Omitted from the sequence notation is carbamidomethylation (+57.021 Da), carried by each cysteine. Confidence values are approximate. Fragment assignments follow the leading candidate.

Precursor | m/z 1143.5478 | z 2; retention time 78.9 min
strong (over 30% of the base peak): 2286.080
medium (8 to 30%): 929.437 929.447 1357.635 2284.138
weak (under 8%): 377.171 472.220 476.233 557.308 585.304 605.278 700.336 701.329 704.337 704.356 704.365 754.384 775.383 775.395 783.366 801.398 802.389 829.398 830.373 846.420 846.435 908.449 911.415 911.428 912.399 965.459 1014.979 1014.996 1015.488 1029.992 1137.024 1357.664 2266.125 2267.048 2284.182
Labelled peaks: 377.171 [y3], 476.233 [y4], 605.278 [y5], 704.337 [y6], 775.383 [y7], 846.420 [y8], 1357.635 [y13], 965.459 [y18++], 1014.979 [y19++], 472.220 [b4], 585.304 [b5], 700.336 [b6], 929.437 [b8], 829.398 [y8-NH3], 783.366 [b7-H2O], 911.428 [b8-H2O], 912.399 [b8-NH3], 557.308 [a5], 2286.080 [precursor], 1015.488 [y19++ M+1]
Proposed sequence: AWVDLDTQPDADLAAVEVDDK [99%]
Modifications: none
Calculated monoisotopic mass: 2285.0699 Da
Precursor mass error: +4.9 ppm
Matched intensity: 72%
Bonds covered: 12 of 20
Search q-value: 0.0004

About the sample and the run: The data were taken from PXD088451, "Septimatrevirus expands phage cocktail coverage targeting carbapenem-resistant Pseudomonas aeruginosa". The protease here was trypsin. Tandem mass spectra were obtained on timsTOF HT.